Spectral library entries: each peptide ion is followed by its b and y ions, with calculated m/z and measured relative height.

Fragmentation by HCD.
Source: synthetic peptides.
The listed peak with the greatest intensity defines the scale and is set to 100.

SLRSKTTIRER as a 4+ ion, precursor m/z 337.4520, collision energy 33
175.119,56 y(1)
201.123,4 b(2)
287.177,18 y(4)^2+
304.162,18 y(2)
337.701,56 y(5)^2+
357.224,20 b(3)
382.895,43 y(9)^3+
388.225,84 y(6)^2+
420.590,100 y(10)^3+
444.257,9 b(4)
452.272,12 y(7)^2+
495.788,28 y(8)^2+
572.352,10 b(5)
573.347,9 y(4)

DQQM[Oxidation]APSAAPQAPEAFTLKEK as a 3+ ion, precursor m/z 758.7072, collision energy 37
147.113,12 y(1)
244.093,78 b(2)
276.155,22 y(2)
372.151,59 b(3)
404.250,36 y(3)
517.334,25 y(4)
519.187,39 b(4)
531.795,36 y(9)^2+
567.314,4 y(10)^2+
590.224,30 b(5)
618.382,30 y(5)
631.343,11 y(11)^2+
679.869,24 y(12)^2+
687.277,2 b(6)
715.388,3 y(13)^2+
750.906,1 y(14)^2+
765.451,21 y(6)
774.309,3 b(7)
836.488,33 y(7)
842.949,6 y(16)^2+
845.346,9 b(8)
878.467,2 y(17)^2+
965.530,14 y(8)
1062.583,100 y(9)
1133.620,37 y(10)
1261.679,5 y(11)
1358.731,52 y(12)
1429.769,5 y(13)
1500.806,3 y(14)
1587.838,2 y(15)
1684.891,2 y(16)

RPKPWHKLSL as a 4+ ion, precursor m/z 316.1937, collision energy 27
110.071,24 imm H
132.102,33 y(1)
219.134,13 y(2)
254.161,100 b(2)
310.852,18 b(7)^3+
348.547,14 b(8)^3+
377.558,14 b(9)^3+
382.256,29 b(3)
401.727,45 b(6)^2+
440.756,17 y(7)^2+
460.313,12 y(4)
465.775,13 b(7)^2+
597.372,13 y(5)
665.388,7 b(5)
802.447,10 b(6)

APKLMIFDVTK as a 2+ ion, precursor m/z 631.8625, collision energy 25
147.113,9 y(1)
169.097,18 b(2)
248.160,12 y(2)
297.192,25 b(3)
347.229,15 y(3)
410.276,35 b(4)
458.752,2 b(8)^2+
462.256,6 y(4)
508.286,1 b(9)^2+
541.317,14 b(5)
547.818,100 y(9)^2+
558.810,2 b(10)^2+
596.344,70 y(10)^2+
609.324,15 y(5)
654.401,11 b(6)
722.408,23 y(6)
801.469,6 b(7)
853.449,58 y(7)
916.496,11 b(8)
966.533,54 y(8)
1015.565,9 b(9)
1094.628,21 y(9)
1116.612,7 b(10)
1191.681,1 y(10)

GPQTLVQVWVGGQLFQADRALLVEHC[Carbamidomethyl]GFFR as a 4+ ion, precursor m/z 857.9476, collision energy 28
155.081,20 b(2)
175.119,20 y(1)
283.140,17 b(3)
384.188,23 b(4)
412.187,7 y(6)^2+
497.272,25 b(5)
564.288,4 y(14)^3+
596.340,21 b(6)
686.308,10 y(5)
724.399,10 b(7)
752.896,11 y(12)^2+
755.385,12 y(19)^3+
774.392,23 y(20)^3+
807.415,25 y(21)^3+
810.409,5 y(13)^2+
823.367,10 y(6)
823.467,7 b(8)
845.928,10 y(14)^2+
869.441,29 y(22)^3+
902.464,21 y(23)^3+
909.957,9 y(15)^2+
945.150,13 y(24)^3+
952.409,5 y(7)
983.491,29 y(16)^2+
1009.547,7 b(9)
1040.033,22 y(17)^2+
1041.050,15 b(19)^2+
1076.568,7 b(20)^2+
1104.063,11 y(18)^2+
1124.587,5 y(29)^3+
1132.573,21 y(19)^2+
1161.084,100 y(20)^2+
1210.618,61 y(21)^2+
1222.658,6 b(12)
1303.658,48 y(22)^2+
1353.192,16 y(23)^2+
1417.221,5 y(24)^2+
1466.756,6 y(25)^2+

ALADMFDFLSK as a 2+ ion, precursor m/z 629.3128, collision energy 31
147.113,3 y(1)
185.128,79 b(2)
234.145,21 y(2)
256.166,11 b(3)
347.229,14 y(3)
371.193,10 b(4)
444.220,2 y(7)^2+
494.297,19 y(4)
502.233,2 b(5)
593.794,1 y(10)^2+
609.324,19 y(5)
649.301,1 b(6)
756.393,36 y(6)
764.328,1 b(7)
887.433,29 y(7)
911.397,1 b(8)
1002.460,48 y(8)
1073.497,100 y(9)
1186.581,1 y(10)

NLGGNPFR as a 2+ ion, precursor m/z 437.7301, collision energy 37
175.119,40 y(1)
228.134,11 b(2)
285.156,1 b(3)
322.187,4 y(2)
419.240,29 y(3)
533.283,5 y(4)
590.305,16 y(5)
647.326,100 y(6)
760.410,4 y(7)

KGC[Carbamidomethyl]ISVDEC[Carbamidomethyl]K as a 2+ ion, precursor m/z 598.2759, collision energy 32
147.113,33 y(1)
186.124,10 b(2)
307.143,100 y(2)
346.154,17 b(3)
380.687,1 b(7)^2+
436.186,34 y(3)
445.208,1 b(8)^2+
459.238,22 b(4)
505.718,2 y(8)^2+
546.270,10 b(5)
551.213,38 y(4)
645.339,19 b(6)
650.281,17 y(5)
737.313,69 y(6)
760.366,52 b(7)
850.398,28 y(7)
889.408,40 b(8)
1010.428,21 y(8)
1049.439,16 b(9)
1067.450,89 y(9)